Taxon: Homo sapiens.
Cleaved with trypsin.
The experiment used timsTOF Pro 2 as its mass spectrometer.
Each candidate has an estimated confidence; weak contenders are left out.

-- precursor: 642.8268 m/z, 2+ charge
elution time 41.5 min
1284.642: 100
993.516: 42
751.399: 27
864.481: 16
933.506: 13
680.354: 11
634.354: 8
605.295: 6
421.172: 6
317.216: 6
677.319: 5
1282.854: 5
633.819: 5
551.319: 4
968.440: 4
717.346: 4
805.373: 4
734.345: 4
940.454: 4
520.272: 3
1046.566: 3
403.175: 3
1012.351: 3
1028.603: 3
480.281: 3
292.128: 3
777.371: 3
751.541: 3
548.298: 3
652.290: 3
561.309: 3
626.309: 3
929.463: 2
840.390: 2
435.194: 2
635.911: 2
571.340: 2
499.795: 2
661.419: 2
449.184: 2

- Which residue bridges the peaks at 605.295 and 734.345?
  Measured gap 129.050 versus residue mass 129.043: a match to glutamate (E).

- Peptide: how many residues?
  11 residues in total.

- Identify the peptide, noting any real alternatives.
  M[+31.9898]KEIAEAYLGK
ID confidence: 90%

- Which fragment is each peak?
  y3: 317.216
y4: 480.281
y5: 551.319
y6: 680.354
y7: 751.399
y8: 864.481
y9: 993.516
y10++: 561.309
b2: 292.128
b3: 421.172
b5: 605.295
b6: 734.345
b7: 805.373
b8: 968.440
parent-H2O++: 633.819
parent: 1284.642

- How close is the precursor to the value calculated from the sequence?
  Theory gives m/z 642.8288; the error is then -3.2 ppm.

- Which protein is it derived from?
  Heat shock cognate 71 kDa protein (HSPA8, P11142), residues 127 to 137.

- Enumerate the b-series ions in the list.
  b2, b3, b5, b6, b7 and b8.

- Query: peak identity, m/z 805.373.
  m/z 805.373 = b7; the first 7 residues (MKEIAEA), charge 1+.